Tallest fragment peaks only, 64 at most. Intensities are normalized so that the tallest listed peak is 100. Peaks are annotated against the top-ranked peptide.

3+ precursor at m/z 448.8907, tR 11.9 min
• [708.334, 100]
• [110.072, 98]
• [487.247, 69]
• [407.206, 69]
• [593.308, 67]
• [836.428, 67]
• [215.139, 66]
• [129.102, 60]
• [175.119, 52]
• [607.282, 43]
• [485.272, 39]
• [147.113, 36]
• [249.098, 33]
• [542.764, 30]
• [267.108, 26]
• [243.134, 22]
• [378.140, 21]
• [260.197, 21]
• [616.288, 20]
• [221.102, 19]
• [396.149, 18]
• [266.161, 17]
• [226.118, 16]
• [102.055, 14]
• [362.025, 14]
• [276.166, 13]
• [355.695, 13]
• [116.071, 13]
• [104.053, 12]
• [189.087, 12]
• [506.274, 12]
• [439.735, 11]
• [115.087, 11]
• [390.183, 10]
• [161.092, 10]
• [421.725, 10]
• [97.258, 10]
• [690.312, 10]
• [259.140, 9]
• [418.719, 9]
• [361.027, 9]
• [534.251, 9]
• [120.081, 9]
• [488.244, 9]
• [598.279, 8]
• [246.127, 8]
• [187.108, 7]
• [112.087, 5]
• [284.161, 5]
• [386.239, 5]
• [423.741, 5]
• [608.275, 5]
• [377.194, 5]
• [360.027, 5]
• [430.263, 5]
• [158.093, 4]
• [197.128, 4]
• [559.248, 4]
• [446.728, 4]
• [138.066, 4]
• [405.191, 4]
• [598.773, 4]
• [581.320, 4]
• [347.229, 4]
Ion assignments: y1 = 175.12, y2 = 276.17, y3 = 407.21, y4 = 506.27, y5 = 593.31, y6 = 708.33, y7 = 836.43, y7++ = 418.72, y8++ = 487.25, y10++ = 616.29, b2 = 243.13, y1-NH3 = 158.09, y2-NH3 = 259.14, y3-NH3 = 390.18, y9-H2O++ = 542.76, y10-H2O++ = 607.28, a2 = 215.14, internal SV = 187.11, internal EH-H2O = 249.10, internal HK = 266.16, internal EH = 267.11, internal EEH-H2O = 378.14, internal EEH = 396.15, imm. E = 102.06, imm. M = 104.05, imm. H = 110.07, imm. R-NH3 = 112.09
Suggested sequence: LEEHKDSVMTR, probability 99%
PTMs: none
Molecular formula: C55H93N17O20S
Calculated monoisotopic mass: 1343.6503 Da
Precursor error: -0.1 ppm
Bond coverage: 10 of 10
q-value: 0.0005
Measured neutral mass: 1343.650 Da

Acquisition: Protein digestion was performed with trypsin. The fragments were produced by HCD.